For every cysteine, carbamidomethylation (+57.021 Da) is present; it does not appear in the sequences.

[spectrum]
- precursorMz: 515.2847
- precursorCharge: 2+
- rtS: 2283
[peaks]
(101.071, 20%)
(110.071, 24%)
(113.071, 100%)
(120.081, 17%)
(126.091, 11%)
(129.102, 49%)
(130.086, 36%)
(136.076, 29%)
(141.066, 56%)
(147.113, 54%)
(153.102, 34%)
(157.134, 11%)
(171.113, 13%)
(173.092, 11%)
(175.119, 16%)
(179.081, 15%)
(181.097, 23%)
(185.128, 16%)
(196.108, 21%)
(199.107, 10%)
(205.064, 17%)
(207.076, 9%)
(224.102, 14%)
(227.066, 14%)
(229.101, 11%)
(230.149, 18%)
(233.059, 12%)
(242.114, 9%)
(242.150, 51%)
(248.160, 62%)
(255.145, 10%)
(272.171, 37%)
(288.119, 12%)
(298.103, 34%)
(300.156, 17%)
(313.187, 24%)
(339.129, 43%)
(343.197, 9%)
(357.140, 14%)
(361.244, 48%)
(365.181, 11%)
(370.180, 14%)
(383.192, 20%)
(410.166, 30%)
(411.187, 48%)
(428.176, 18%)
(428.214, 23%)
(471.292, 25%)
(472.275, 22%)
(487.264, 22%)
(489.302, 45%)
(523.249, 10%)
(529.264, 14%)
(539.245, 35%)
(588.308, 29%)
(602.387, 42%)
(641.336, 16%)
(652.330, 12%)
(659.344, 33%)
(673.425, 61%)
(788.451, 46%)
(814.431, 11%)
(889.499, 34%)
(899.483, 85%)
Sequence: [+43.0058]-PTDALQITK
Match confidence: near certain, 99%
Mass error: +4.5 ppm
Matched intensity: 59%
Species: Homo sapiens
Explained peaks: 113.071 [a1+], 248.160 [y2+], 673.425 [y6+], 141.066 [b1+], 147.113 [y1+], 242.150 [LQ internal], 129.102 [y1-H2O+], 361.244 [y3+], 788.451 [y7+], 489.302 [y4+], 339.129 [b3-H2O+], 602.387 [y5+], 130.086 [y1-NH3+], 889.499 [y8+], 410.166 [b4-H2O+], 471.292 [y4-H2O+], 313.187 [ALQ internal], 428.214 [DALQ internal], 472.275 [y4-NH3+], 101.071 [imm(Q)], 428.176 [b4+], 230.149 [y2-H2O+], 300.156 [DAL internal], 185.128 [AL internal], 357.140 [b3+], 224.102 [b2-H2O+], 288.119 [TDA internal], 157.134 [AL-CO internal], 523.249 [b5-H2O+], 242.114 [b2+], 343.197 [QIT internal]

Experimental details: Sample source (organism): Homo sapiens. Conditions of this sample: clinical group: histologically normal; time: adult; material: heart; extract: basic reversed-phase peptide fractionation; method: basic reversed-phase fractionation, LTQ Orbitrap Velos; fraction: 04. The protein sample was treated with trypsin for digestion. Fragmented by HCD.